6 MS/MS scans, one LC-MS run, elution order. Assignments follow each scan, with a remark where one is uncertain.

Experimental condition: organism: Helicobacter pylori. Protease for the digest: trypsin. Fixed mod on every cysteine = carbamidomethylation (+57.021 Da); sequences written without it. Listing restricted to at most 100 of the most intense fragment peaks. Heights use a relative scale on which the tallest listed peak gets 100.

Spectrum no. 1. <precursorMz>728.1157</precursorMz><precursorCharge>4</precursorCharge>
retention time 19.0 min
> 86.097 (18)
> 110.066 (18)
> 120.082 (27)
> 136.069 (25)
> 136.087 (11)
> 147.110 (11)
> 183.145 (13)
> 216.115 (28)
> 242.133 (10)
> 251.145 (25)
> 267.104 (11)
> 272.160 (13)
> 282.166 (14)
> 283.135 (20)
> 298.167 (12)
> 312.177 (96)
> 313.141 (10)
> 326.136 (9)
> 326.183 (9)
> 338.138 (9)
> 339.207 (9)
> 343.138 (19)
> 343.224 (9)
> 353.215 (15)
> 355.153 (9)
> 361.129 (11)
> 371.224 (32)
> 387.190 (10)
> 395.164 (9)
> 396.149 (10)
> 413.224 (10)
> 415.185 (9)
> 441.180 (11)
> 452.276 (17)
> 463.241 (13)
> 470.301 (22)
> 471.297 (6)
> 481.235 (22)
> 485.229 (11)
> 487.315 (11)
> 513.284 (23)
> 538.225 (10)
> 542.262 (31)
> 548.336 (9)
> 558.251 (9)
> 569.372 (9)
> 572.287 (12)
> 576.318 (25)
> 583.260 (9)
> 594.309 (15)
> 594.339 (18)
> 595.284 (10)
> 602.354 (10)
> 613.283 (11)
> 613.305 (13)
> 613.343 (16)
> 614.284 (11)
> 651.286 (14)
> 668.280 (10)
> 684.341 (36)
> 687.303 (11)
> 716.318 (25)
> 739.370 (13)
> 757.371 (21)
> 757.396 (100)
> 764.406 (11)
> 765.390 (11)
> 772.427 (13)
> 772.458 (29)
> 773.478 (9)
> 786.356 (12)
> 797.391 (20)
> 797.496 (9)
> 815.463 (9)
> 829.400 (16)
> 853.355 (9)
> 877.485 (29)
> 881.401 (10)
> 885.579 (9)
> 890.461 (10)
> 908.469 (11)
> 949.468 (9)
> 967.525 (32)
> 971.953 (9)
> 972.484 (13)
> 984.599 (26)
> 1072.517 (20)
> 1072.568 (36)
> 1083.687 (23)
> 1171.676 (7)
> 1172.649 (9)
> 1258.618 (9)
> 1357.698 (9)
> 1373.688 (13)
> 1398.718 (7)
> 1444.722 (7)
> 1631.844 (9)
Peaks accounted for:
- y1, 147.110
- y4, 542.262
- y5, 613.283
- y6, 684.341
- y7, 797.391
- y8^2, 463.241
- y9, 1072.517
- y11, 1258.618
- y12, 1373.688
- y13, 1444.722
- y17^2, 971.953
- b2, 251.145
- b4, 481.235
- b5, 594.339
- b6, 757.396
- b8, 967.525
- y3-H2O, 387.190
- y5-H2O, 595.284
- y8-NH3, 908.469
- y14-H2O^2, 757.371
- b5-H2O, 576.318
- b6-H2O, 739.370
- int. AHE, 338.138
- int. SADS, 361.129
- int. HEE, 396.149
- immonium L/I, 86.097
- immonium F, 120.082
Suggested sequence: HLETLYPIFYTSADSVFQIAAHEEK
Confidence in the match: confident, 99%
Modifications: none; Elemental formula: C135H197N31O41; Precursor mass error: +1.8 ppm; Explained intensity: 34%; Bond coverage: 15 of 24; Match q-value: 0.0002; From protein: Phosphopentomutase (deoB, A0AB36KEB5); Organism: Helicobacter pylori

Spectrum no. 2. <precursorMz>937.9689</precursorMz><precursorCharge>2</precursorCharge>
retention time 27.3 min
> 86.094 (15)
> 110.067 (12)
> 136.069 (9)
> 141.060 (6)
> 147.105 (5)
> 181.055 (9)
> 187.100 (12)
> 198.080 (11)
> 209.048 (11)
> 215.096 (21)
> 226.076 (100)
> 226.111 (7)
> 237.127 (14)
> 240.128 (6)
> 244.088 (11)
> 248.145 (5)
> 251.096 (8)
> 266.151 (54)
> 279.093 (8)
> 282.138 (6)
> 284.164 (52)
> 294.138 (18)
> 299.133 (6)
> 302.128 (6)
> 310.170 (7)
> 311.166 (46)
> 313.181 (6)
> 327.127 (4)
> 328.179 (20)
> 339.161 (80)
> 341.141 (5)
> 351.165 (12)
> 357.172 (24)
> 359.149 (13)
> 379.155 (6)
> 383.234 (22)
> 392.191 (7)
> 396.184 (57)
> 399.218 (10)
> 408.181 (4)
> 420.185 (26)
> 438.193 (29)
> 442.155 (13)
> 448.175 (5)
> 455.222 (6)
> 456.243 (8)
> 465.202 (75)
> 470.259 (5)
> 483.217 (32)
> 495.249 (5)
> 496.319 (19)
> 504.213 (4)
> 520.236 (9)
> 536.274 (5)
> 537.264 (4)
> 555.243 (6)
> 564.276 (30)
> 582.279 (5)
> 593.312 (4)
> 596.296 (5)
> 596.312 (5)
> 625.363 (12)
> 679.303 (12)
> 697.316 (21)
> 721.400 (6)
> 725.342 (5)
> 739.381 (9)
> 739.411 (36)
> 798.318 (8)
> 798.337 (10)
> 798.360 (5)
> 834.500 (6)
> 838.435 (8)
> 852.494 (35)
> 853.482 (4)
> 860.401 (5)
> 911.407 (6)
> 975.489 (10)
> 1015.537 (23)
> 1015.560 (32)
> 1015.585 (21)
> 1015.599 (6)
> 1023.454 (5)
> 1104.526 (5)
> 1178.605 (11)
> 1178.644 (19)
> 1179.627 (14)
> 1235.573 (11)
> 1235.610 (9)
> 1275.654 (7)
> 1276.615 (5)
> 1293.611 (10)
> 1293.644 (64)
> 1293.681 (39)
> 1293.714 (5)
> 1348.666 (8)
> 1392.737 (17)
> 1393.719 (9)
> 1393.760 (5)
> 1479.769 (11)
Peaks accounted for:
- y2, 310.170
- y4, 495.249
- y5, 596.296
- y6, 725.342
- y7, 838.435
- y8, 975.489
- y9, 1104.526
- y10, 1235.573
- y11, 1348.666
- b2, 215.096
- b3, 328.179
- b4, 399.218
- a2, 187.100
- immonium L/I, 86.094
- immonium H, 110.067
Suggested sequence: DVLAQLMEHLETGQYK
Confidence in the match: fairly confident, 90%
Modifications: none; Elemental formula: C82H131N21O27S; Precursor mass error: -0.6 ppm; Explained intensity: 10%; Bond coverage: 12 of 15; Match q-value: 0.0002

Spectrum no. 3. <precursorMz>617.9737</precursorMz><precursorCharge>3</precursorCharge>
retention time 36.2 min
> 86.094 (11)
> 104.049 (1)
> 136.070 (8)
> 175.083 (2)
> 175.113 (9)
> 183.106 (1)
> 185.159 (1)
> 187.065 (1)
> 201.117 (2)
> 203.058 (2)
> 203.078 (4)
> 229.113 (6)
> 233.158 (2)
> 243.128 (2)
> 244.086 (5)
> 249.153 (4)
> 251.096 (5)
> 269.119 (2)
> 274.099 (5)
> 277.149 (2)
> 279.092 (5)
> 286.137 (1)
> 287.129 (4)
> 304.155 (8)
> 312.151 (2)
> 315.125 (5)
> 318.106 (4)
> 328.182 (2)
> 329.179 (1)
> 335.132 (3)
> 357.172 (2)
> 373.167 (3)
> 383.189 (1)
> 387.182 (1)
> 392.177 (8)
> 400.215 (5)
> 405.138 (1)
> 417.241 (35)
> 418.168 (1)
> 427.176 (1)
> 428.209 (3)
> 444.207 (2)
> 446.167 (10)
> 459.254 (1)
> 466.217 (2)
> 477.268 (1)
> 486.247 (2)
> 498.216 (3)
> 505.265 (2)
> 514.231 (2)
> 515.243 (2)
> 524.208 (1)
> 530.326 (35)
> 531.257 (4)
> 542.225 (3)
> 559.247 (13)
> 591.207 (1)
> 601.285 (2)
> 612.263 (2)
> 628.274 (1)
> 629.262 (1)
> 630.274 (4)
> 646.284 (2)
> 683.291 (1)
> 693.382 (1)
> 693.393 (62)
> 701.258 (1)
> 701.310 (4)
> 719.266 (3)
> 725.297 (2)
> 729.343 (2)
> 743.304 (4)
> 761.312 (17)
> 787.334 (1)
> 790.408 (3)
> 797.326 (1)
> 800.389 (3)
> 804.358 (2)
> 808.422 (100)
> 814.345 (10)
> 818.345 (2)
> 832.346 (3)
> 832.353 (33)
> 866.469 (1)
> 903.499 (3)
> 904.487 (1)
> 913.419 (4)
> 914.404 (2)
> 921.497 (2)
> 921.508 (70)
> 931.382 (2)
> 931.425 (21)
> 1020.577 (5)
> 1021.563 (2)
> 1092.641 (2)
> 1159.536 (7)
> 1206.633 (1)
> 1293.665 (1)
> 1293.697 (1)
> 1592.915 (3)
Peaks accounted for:
- y1, 175.113
- y2, 304.155
- y3, 417.241
- y4, 530.326
- y5, 693.393
- y6, 808.422
- y7, 921.508
- y8, 1020.577
- y10, 1206.633
- y11, 1293.665
- b2, 203.078
- b3, 318.106
- b4, 446.167
- b5, 559.247
- b6, 646.284
- b7, 761.312
- b8, 832.353
- b9, 931.425
- b11, 1159.536
- y2-NH3, 287.129
- y3-NH3, 400.215
- y6-H2O, 790.408
- y7-H2O, 903.499
- y7-NH3, 904.487
- b5-NH3, 542.225
- b6-H2O, 628.274
- b6-NH3, 629.262
- b7-H2O, 743.304
- b8-H2O, 814.345
- b9-H2O, 913.419
- b9-NH3, 914.404
- a1, 104.049
- a2, 175.083
- a4, 418.168
- a5, 531.257
- a8, 804.358
- int. SDA, 274.099
- int. YI, 277.149
- int. DY, 279.092
- int. DAV, 286.137
- int. ADQ, 315.125
- int. VLD, 328.182
- int. QIS, 329.179
- int. DQI, 357.172
- int. SDAV, 373.167
- int. ISDA, 387.182
- int. LDY, 392.177
- int. ADQI, 428.209
- int. DQIS, 444.207
- int. LDYI, 505.265
- immonium L/I, 86.094
Suggested sequence: MADQISDAVLDYIIER
Confidence in the match: confident, 99%
Modifications: none; Elemental formula: C80H130N20O28S; Precursor mass error: -4.9 ppm; Explained intensity: 83%; Bond coverage: 14 of 15; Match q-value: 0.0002; From protein: S-adenosylmethionine synthase (metK, P56460); Organism: Helicobacter pylori

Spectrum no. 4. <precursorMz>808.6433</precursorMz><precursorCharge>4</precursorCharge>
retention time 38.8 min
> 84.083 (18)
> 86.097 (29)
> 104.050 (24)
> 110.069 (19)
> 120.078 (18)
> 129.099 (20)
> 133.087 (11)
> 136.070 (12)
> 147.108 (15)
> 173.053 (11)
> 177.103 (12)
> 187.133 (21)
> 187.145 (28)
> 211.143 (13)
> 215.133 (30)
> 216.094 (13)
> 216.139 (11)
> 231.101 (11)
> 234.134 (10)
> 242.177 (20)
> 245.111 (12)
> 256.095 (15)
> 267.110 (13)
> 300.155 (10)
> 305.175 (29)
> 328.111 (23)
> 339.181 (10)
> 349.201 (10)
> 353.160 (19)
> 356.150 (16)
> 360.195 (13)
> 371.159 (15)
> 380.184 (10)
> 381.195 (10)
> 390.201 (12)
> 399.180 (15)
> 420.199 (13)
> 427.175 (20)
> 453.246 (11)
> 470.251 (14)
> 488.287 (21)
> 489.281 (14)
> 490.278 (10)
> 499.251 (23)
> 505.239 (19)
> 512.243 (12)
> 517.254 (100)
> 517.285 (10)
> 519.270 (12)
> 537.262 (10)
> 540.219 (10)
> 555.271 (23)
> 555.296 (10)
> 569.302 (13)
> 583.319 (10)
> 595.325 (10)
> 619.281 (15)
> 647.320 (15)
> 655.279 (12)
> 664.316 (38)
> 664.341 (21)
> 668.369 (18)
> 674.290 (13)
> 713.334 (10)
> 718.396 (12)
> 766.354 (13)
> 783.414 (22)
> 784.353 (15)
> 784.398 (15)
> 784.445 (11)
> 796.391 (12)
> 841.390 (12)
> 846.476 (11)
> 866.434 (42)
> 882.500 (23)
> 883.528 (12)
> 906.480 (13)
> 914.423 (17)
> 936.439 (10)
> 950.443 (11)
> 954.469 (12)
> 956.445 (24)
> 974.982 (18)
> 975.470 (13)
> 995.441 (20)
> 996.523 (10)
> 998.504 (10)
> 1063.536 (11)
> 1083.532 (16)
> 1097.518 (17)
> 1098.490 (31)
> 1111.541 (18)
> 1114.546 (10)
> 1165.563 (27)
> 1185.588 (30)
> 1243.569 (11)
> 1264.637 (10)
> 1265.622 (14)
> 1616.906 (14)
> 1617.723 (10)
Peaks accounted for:
- y1, 147.108
- y3, 305.175
- y4, 420.199
- y5, 517.254
- y6, 664.341
- y8, 866.434
- y9, 995.441
- y11, 1165.563
- y12, 1264.637
- y18^2, 974.982
- y22^3, 784.353
- b2, 215.133
- y1-H2O, 129.099
- y5-H2O, 499.251
- y6-NH3, 647.320
- b10-H2O^2, 555.296
- b12-H2O, 1265.622
- b18-H2O^2, 975.470
- a2, 187.145
- int. GIE, 300.155
- int. PDGT, 371.159
- int. IHE, 380.184
- immonium K-NH3, 84.083
- immonium L/I, 86.097
- immonium M, 104.050
- immonium H, 110.069
- immonium F, 120.078
- b2+i, 216.139
Suggested sequence: TLLKPNDVMDGVASM[Oxidation]IHEVGIEAMFPDGTK
Confidence in the match: tentative, 55%
Alternatives: TLLKPNDVM[Oxidation]DGVASMIHEVGIEAMFPDGTK (doubtful, 35%)
From protein: Urease subunit alpha (ureA, Q93NH9); Organism: Helicobacter pylori

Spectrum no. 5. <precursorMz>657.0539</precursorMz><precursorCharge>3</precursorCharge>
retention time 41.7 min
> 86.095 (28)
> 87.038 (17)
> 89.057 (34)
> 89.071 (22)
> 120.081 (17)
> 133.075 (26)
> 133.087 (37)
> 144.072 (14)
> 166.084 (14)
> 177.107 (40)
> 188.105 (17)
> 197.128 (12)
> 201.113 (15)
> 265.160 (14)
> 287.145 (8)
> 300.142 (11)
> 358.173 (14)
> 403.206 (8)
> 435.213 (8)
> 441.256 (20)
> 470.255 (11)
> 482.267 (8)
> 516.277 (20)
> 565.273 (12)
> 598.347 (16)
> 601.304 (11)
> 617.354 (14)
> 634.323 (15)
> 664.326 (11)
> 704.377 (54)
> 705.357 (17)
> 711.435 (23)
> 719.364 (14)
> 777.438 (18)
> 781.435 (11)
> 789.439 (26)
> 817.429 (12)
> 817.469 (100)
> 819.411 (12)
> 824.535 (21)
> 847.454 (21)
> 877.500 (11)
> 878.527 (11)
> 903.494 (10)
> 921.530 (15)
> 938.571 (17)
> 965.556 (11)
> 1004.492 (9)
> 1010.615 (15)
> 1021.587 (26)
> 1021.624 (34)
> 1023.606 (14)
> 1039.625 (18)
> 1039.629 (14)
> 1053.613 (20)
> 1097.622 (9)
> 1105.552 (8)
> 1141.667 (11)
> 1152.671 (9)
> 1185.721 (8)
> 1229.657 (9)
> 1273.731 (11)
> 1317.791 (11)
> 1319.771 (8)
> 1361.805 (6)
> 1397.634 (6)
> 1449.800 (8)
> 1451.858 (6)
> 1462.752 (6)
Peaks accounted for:
- y3, 403.206
- y4, 516.277
- y5, 617.354
- y6, 704.377
- y7, 817.469
- b5, 598.347
- b6, 711.435
- b7, 824.535
- b8, 938.571
- b9, 1039.625
- b10, 1152.671
- b8-NH3, 921.530
- b9-H2O, 1021.587
- int. LNEI, 470.255
- immonium L/I, 86.095
Suggested sequence: KLNEIILNTILSTLNNR
Confidence in the match: confident, 99%
Modifications: none; Elemental formula: C86H153N25O27; Precursor mass error: +1.6 ppm; Explained intensity: 33%; Bond coverage: 10 of 16; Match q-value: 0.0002; From protein: Ferrochelatase (hemH, A0A4Y4SKQ3); Organism: Helicobacter pylori

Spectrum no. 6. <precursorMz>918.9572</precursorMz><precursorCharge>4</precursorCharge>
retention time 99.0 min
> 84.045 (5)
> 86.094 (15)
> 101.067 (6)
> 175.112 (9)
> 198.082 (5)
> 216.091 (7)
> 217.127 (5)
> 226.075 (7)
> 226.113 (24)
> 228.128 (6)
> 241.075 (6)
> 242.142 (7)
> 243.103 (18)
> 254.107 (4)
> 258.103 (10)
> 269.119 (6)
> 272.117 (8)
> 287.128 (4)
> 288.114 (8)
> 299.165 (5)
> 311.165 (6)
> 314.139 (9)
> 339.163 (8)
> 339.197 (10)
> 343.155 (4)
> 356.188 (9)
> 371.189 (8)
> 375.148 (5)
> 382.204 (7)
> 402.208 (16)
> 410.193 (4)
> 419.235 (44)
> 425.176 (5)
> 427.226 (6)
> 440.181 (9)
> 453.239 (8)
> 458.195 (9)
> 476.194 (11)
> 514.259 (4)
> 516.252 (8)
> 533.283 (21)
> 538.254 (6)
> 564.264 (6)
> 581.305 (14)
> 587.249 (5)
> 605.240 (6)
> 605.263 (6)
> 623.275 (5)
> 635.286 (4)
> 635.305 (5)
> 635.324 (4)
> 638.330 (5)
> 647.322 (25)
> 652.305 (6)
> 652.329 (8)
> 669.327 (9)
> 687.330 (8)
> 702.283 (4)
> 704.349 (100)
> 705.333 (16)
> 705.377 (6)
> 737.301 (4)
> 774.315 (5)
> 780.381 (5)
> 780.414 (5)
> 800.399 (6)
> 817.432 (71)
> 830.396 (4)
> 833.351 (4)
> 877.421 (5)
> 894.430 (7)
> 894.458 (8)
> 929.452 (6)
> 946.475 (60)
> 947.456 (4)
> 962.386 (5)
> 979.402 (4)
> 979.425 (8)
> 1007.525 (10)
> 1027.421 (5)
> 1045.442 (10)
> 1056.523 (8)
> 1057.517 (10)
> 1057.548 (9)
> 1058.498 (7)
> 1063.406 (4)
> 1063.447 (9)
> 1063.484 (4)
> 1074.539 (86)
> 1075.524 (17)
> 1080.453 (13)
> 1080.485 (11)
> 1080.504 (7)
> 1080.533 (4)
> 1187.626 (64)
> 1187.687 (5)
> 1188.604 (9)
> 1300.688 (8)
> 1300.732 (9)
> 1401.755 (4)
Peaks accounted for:
- y1, 175.112
- y3, 419.235
- y4, 533.283
- y5, 647.322
- y6, 704.349
- y7, 817.432
- y8, 946.475
- y9, 1074.539
- y10, 1187.626
- y11, 1300.688
- y12, 1401.755
- b5, 476.194
- b6, 623.275
- b7, 737.301
- b9, 979.402
- b10, 1080.453
- y3-NH3, 402.208
- y4-NH3, 516.252
- y6-NH3, 687.330
- y7-NH3, 800.399
- y8-NH3, 929.452
- y9-H2O, 1056.523
- y9-NH3, 1057.517
- b3-H2O, 272.117
- b4-H2O, 343.155
- b5-H2O, 458.195
- b6-H2O, 605.263
- b8-H2O, 833.351
- b9-NH3, 962.386
- b10-NH3, 1063.447
- int. QE, 258.103
- int. TAD, 288.114
- int. PQI, 339.197
- int. QIN, 356.188
- int. IQE, 371.189
- int. STAD, 375.148
- int. INQA, 427.226
- int. PQIN, 453.239
- int. PQINQ, 581.305
- immonium E-H2O, 84.045
- immonium L/I, 86.094
- y9+i, 1075.524
Suggested sequence: TSTADFNNQTPQINQAQNLANTLIQELGNNPFR
Confidence in the match: confident, 99%
Modifications: none; Elemental formula: C156H246N48O55; Precursor mass error: +1.9 ppm; Explained intensity: 66%; Bond coverage: 16 of 32; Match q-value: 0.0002; From protein: Outer membrane protein (EC547_00210, A0AB37V146); Organism: Helicobacter pylori